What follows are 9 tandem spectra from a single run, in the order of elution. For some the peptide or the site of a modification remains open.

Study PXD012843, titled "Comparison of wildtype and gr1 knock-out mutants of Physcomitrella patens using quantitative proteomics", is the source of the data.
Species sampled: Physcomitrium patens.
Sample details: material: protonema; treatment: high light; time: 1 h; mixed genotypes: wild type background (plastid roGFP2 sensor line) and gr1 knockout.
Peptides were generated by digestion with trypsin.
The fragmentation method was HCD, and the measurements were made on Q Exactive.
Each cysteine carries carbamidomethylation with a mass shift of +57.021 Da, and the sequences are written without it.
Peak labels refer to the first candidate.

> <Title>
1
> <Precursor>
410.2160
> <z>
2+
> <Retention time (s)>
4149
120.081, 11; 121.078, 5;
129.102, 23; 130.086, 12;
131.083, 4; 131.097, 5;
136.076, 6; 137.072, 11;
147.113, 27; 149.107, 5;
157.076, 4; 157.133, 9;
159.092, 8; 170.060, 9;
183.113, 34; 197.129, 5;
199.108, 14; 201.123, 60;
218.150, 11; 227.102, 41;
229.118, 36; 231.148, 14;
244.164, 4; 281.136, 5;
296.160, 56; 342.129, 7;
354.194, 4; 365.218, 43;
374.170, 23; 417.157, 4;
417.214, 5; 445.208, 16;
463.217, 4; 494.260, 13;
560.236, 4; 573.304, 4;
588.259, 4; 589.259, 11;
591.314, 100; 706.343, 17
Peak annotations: 147.113 = y1+ +K, 218.150 = y2+ +A, 365.218 = y3+ +F, 494.260 = y4+ +E, 591.314 = y5+ +P, 296.160 = y5++, 706.343 = y6+ +D, 229.118 = b2+ +ID, 129.102 = y1-H2O+, 130.086 = y1-NH3+, 573.304 = y5-H2O+, 201.123 = a2+, 199.108 = int PE-CO, 227.102 = int PE, 342.129 = int DPE, 374.170 = int PEF, 445.208 = int PEFA, 120.081 = imm F
Candidate sequences:
  IDPEFAK (high)
Precursor mass error: +0.0 ppm

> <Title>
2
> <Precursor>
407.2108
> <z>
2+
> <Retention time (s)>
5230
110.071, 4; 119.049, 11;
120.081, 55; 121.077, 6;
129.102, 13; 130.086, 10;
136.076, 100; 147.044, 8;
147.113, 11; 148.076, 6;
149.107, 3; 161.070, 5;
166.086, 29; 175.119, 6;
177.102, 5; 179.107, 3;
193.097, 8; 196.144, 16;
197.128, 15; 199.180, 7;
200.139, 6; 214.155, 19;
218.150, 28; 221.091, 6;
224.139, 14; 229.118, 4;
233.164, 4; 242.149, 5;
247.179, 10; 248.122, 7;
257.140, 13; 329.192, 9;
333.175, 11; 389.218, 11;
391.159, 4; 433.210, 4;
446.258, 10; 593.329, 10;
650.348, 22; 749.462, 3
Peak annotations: 147.113 = y1+ +K, 218.150 = y2+ +A, 333.175 = y3+ +D, 446.258 = y4+ +I, 593.329 = y5+ +F, 650.348 = y6+ +G, 221.091 = b2+ +YG, 129.102 = y1-H2O+, 130.086 = y1-NH3+, 200.139 = y2-H2O+, 193.097 = a2+, 229.118 = int ID, 120.081 = imm F, 136.076 = imm Y
Candidate sequences:
  YGFIDAK (high)
Precursor mass error: +0.2 ppm

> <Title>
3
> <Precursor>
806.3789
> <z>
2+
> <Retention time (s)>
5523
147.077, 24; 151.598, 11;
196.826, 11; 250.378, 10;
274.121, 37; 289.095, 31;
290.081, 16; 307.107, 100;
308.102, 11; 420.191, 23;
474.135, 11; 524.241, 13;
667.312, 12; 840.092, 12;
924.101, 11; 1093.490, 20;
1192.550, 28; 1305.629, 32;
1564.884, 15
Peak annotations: 147.077 = y1+ +Q, 307.107 = y2+ +C, 420.191 = y3+ +I, 667.312 = b6+, 1093.490 = b10+, 1192.550 = b11+ +V, 1305.629 = b12+ +I, 289.095 = y2-H2O+, 290.081 = y2-NH3+, 274.121 = int IC
Candidate sequences:
  LHNNTSPDDVVICQ (fairly high)
Precursor mass error: +4.6 ppm; Organism: Physcomitrium patens

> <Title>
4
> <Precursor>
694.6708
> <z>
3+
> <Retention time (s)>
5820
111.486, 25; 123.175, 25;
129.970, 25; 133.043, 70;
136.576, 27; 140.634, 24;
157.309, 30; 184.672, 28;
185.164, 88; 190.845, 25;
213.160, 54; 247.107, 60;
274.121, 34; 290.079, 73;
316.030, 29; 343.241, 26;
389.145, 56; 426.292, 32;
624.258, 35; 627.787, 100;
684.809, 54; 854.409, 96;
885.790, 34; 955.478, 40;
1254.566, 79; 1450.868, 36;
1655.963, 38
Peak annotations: 854.409 = y7+, 1254.566 = y11+, 627.787 = y11++, 684.809 = y12++ +N, 213.160 = b2+ +VL, 185.164 = a2+, 274.121 = int LC, 290.079 = int CE, 389.145 = int CEV, 133.043 = imm C(cam)
Candidate sequences:
  VLCEVLNPDSTPHETNTR (fairly high)
Precursor mass error: +2.8 ppm

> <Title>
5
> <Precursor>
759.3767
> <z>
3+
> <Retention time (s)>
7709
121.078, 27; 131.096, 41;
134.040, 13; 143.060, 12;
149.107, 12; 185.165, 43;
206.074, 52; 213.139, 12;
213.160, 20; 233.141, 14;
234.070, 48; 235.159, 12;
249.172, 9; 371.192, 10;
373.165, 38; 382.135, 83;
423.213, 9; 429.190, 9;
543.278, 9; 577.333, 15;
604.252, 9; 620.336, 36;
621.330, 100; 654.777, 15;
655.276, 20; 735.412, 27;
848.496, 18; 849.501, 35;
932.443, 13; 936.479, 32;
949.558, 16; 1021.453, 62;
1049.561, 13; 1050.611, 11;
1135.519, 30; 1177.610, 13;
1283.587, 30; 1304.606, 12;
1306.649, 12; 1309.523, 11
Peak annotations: 577.333 = y6+, 735.412 = y8+ +AS, 848.496 = y9+ +L, 429.190 = b4+, 849.501 = y9+ isotope
Candidate sequences:
  ELDANTDYYIDLLASGTGKSK as its M+2 isotope (low)
  ELDAN[Deamidated]TDYYIDLLASGTGKSK as its M+1 isotope (very low)
Either deamidation, or the instrument picked a heavier isotope.

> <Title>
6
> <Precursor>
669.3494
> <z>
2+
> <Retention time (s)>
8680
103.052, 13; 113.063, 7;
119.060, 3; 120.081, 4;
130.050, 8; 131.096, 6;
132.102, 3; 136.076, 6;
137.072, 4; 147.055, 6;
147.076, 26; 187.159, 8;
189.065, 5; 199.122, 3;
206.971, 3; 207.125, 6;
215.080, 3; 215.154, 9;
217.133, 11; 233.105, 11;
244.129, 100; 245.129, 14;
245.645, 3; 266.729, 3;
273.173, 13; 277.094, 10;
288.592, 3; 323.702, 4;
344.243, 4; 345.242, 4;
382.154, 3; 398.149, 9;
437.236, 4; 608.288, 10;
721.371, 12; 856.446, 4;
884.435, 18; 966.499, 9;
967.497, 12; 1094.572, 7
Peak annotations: 147.076 = y1+ +Q, 244.129 = y2+ +P, 398.149 = b3+ +MEH, 608.288 = b5+ +PL, 721.371 = b6+ +L, 884.435 = b7+ +Y, 1094.572 = b9+ +PL, 130.050 = y1-NH3+, 437.236 = y4-NH3+, 136.076 = imm Y
Candidate sequences:
  MEHPLLYPLPQ (high)
Precursor mass error: -0.5 ppm

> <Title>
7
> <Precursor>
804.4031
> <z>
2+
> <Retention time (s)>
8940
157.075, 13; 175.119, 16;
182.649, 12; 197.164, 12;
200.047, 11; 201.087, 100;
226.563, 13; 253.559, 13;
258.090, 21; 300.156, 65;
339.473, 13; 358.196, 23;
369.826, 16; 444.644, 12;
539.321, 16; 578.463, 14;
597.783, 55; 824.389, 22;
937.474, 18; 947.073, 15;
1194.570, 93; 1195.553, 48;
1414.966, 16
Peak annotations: 175.119 = y1+ +R, 824.389 = y8+, 937.474 = y9+ +L, 597.783 = y11++ +PC, 201.087 = b2+ +AE, 300.156 = b3+ +V, 258.090 = int PC
Candidate sequences:
  AEVLPCLGSSDFGVR as its M+1 isotope (fairly high)

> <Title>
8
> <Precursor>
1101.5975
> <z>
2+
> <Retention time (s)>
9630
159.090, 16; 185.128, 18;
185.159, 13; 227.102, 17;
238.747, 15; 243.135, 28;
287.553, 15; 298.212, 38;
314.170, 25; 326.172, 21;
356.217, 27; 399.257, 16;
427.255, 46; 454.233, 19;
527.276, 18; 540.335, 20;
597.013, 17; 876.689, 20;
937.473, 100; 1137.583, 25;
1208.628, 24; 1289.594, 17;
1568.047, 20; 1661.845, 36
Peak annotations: 527.276 = y5+, 937.473 = y9+, 1137.583 = y11+ +SL, 1208.628 = y12+ +A, 1661.845 = y16+, 185.128 = b2+ +AL, 298.212 = b3+ +L, 427.255 = b4+ +E, 540.335 = b5+ +L, 399.257 = a4+, 227.102 = int PE, 243.135 = int LE, 326.172 = int PEV, 356.217 = int LLE
Candidate sequences:
  ALLELPEVQASLPANQPDAPK as its M+1 isotope (fairly high)
Organism: Physcomitrium patens

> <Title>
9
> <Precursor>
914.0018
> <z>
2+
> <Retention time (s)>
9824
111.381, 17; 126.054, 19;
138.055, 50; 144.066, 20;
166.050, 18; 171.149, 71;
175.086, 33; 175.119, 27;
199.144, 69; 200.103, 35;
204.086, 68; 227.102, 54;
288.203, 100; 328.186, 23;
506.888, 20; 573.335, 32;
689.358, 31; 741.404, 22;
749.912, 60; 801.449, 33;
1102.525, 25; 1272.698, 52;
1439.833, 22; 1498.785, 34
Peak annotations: 175.119 = y1+ +R, 288.203 = y2+ +I, 573.335 = y5+ +GID, 801.449 = y7+ +ID, 749.912 = y14++, 199.144 = b2+ +VV, 328.186 = b3+ +E, 171.149 = a2+, 227.102 = int EP
Candidate sequences:
  VVEPETGSILIDGIDIR as its M+1 isotope (fairly high)
Organism: Physcomitrium patens